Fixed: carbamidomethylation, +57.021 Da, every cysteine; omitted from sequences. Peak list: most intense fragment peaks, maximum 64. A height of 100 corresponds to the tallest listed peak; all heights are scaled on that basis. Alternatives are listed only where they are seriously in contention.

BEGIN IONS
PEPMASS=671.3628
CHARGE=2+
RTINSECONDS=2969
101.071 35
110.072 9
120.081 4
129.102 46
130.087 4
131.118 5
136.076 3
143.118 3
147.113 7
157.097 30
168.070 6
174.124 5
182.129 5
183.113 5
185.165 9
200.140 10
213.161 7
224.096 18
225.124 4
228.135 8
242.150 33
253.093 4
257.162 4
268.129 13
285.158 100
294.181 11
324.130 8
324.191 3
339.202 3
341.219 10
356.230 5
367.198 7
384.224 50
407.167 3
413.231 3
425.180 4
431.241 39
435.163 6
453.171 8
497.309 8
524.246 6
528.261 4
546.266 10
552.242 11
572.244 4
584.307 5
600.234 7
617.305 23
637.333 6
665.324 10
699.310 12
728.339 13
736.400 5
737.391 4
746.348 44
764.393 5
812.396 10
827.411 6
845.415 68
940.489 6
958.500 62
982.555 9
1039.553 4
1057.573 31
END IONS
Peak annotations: 147.113: y1 +K | 294.181: y2 +F | 431.241: y3 +H | 546.266: y4 +D | 617.305: y5 +A | 746.348: y6 +E | 845.415: y7 +V | 958.500: y8 +L | 1057.573: y9 +V | 157.097: b1 +[Carbamyl]-I | 285.158: b2 +Q | 384.224: b3 +V | 497.309: b4 +L | 130.087: y1-NH3 | 413.231: y3-H2O | 528.261: y4-H2O | 728.339: y6-H2O | 827.411: y7-H2O | 940.489: y8-H2O | 1039.553: y9-H2O | 584.307: y10-H2O++ | 268.129: b2-NH3 | 367.198: b3-NH3 | 129.102: a1 | 257.162: a2 | 356.230: a3 | 185.165: int. VL-CO | 200.140: int. QV-CO | 213.161: int. VL | 228.135: int. QV | 253.093: int. DH | 324.130: int. ADH | 341.219: int. QVL | 453.171: int. EADH | 101.071: Q immonium | 110.072: H immonium | 120.081: F immonium
Peptide call: [Carbamyl]-IQVLVEADHFK
Chance of being right: 85%
Mods: carbamylation on the N-terminus; Explained intensity: 78%; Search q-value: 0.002; Source protein: Galectin-3 (Lgals3, P16110); Location: 214-224; Observed mass: 1340.711 Da

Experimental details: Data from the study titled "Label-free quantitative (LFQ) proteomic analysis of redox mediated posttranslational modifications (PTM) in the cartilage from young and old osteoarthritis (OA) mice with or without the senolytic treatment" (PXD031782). The sample material stems from Mus musculus. The study asks whether intra-articular senolytic treatment (UBX0101, a p53/MDM2 interaction inhibitor) changes oxidative post-translational modifications (advanced glycation and lipoxidation end products) and protein abundance in knee joint cartilage of young and aged mice with surgically induced osteoarthritis. Young (10 week) and aged (19 month) male mice received anterior cruciate ligament transection and then vehicle or UBX0101 injections, and cartilage proteins were analysed by label-free proteomics. Sample details: strain: C57BL/6; material: knee joint cartilage; health: osteoarthritis (anterior cruciate ligament transection). Proteins were digested with trypsin. Spectra were acquired on Q Exactive HF.